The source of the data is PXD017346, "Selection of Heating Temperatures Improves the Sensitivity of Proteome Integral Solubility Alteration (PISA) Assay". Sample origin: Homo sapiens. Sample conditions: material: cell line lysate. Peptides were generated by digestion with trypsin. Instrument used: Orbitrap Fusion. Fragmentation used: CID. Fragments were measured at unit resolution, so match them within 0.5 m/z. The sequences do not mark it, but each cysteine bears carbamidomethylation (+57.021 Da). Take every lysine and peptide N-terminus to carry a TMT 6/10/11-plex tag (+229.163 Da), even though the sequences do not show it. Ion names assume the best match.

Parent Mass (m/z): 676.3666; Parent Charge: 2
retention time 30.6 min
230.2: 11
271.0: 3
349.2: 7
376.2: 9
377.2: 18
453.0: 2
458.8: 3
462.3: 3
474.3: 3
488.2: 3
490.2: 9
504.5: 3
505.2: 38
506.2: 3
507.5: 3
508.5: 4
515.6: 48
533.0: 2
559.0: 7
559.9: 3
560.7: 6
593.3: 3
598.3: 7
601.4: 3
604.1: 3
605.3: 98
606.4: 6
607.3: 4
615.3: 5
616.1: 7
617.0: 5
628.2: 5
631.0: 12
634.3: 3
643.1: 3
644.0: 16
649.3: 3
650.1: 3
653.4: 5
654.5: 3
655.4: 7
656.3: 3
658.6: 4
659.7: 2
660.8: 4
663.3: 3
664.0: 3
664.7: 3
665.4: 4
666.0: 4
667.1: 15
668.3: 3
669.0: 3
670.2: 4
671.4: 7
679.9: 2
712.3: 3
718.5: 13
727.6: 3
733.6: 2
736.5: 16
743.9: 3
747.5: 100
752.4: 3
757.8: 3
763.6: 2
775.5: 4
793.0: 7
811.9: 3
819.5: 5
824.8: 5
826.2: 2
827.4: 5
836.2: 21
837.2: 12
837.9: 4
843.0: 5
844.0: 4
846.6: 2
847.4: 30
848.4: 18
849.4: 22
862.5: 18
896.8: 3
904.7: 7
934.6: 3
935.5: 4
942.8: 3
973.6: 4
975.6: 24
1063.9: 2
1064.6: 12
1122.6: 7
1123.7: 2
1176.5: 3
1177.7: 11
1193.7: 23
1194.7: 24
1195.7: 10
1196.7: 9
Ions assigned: y(6) = 747.5 | b(3) = 605.3 | y(4) = 505.2 | y(8) = 975.6 | y(7) = 862.5 | b(1) = 377.2 | b(4) = 718.5 | b(7) = 1064.6 | b(8) = 1177.7 | b(6) = 904.7 | b(3) M+1 = 606.4 | y(4) M+1 = 506.2
Candidate peptides: {"FIDLEGCIR": "firm, 99%"}
PTMs: only the fixed ones; Molecular formula: C57[13C]4H99N14[15N]O17S; Theoretical neutral mass: 1350.7169 Da; Intensity explained: 38%; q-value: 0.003; Organism: Homo sapiens; Specificity: one end was not made by the enzyme; Stretches of unproven order: none